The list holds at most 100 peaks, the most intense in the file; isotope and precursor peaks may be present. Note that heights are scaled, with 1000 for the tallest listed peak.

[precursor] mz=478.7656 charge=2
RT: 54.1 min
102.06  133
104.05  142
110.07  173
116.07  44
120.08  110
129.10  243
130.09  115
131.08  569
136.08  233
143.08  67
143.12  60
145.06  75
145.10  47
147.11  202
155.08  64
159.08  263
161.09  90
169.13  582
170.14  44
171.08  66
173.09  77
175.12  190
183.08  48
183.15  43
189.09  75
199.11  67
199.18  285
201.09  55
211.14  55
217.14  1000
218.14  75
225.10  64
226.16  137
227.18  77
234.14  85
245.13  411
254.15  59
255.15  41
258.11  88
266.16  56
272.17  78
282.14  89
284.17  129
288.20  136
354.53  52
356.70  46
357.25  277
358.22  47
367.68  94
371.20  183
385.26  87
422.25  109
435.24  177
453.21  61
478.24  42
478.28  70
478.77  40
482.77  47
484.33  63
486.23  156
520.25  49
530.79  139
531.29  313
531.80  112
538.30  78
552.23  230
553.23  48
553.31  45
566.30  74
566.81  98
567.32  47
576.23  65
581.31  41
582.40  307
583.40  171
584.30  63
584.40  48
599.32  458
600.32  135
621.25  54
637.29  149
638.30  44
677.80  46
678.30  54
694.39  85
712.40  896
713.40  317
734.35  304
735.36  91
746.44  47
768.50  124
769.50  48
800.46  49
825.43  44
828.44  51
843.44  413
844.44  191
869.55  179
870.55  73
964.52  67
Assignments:
- 147.11: y1
- 284.17: y2
- 371.20: y3
- 486.23: y4
- 599.32: y5
- 712.40: y6
- 356.70: y6 2+
- 843.44: y7
- 245.13: b2
- 358.22: b3
- 129.10: y1-H2O
- 130.09: y1-NH3
- 266.16: y2-H2O
- 581.31: y5-H2O
- 694.39: y6-H2O
- 825.43: y7-H2O
- 217.14: a2
- 453.21: internal-LDSH
- 104.05: immonium M
- 110.07: immonium H
- 218.14: a2 isotope
- 600.32: y5 isotope
- 713.40: y6 isotope
- 844.44: y7 isotope
Rank 1: IMILDSHK
Probability correct: 99%
Alternative assignments: nothing close
Modifications: none
Monoisotopic mass: 955.5161 Da
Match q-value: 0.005
Residues whose order the peaks leave open: none

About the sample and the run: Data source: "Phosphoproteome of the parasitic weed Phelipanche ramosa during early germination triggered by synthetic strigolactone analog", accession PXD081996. Conditions of this sample: organism: Phelipanche ramosa; material: seeds. Peptides were produced with trypsin as the protease. Instrument: Orbitrap Exploris 240, HCD.